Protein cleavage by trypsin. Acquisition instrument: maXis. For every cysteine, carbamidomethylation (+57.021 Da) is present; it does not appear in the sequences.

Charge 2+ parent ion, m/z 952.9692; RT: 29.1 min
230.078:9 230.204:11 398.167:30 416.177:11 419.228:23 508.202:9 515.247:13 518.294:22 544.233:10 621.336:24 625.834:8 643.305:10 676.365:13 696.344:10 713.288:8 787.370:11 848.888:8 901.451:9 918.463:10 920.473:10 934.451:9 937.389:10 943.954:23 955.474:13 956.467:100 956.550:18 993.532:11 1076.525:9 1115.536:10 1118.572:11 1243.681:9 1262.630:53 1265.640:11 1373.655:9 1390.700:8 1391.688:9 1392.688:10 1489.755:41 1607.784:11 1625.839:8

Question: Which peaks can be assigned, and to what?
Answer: 419.228 (y4), 518.294 (y5), 676.365 (y7), 918.463 (y9), 1118.572 (y11), 1262.630 (y13), 1390.700 (y14), 1489.755 (y15), 230.078 (b2), 416.177 (b4), 515.247 (b5), 643.305 (b6), 787.370 (b8), 1115.536 (b11), 901.451 (y9-NH3), 1373.655 (y14-NH3), 398.167 (b4-H2O), 943.954 (precursor-H2O++)

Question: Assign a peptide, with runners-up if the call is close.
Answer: NDSVVQGSSLQNGTVSANK
Match confidence: confident
Other contenders: none close

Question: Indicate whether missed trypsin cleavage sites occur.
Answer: It has none.